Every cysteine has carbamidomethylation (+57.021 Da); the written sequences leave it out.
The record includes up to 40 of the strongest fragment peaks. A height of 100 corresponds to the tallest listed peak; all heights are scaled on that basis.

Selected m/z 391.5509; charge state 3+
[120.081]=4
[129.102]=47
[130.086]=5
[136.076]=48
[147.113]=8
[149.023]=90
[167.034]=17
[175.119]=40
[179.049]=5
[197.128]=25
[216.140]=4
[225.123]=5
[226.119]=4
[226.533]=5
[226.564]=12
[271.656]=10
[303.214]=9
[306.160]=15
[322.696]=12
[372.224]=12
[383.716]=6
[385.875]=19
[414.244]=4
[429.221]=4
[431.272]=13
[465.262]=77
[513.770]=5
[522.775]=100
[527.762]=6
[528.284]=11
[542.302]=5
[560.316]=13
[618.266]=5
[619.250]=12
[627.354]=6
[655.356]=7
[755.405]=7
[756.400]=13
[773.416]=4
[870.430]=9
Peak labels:
- y1 +R, 175.119
- y5(2+), 322.696
- y8(2+) +GVE, 465.262
- y9(2+) +D, 522.775
- y3-NH3, 429.221
- y4-NH3, 528.284
- y5-NH3, 627.354
- y6-NH3, 756.400
- y9-H2O(2+), 513.770
- b2-H2O, 226.119
- precursor-NH3(3+), 385.875
Assignment: KDGVEVVRDR
Reliability: 99%
Next best: n/a
Mass error: -0.1 ppm | Intensity explained: 42% | Backbone bonds with an ion: 4 of 9 | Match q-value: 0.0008 | Source protein: Fibronectin type-III domain-containing protein (Ferpe_1845, H9UEF3) | Residues: 155-164

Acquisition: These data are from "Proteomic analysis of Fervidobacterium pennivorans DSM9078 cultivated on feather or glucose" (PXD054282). Biological source: Fervidobacterium pennivorans DSM 9078. Sample details: strain: DSM 9078; genome: CP003260. Proteins were subjected to digestion with trypsin. MS/MS acquired on Orbitrap Exploris 480.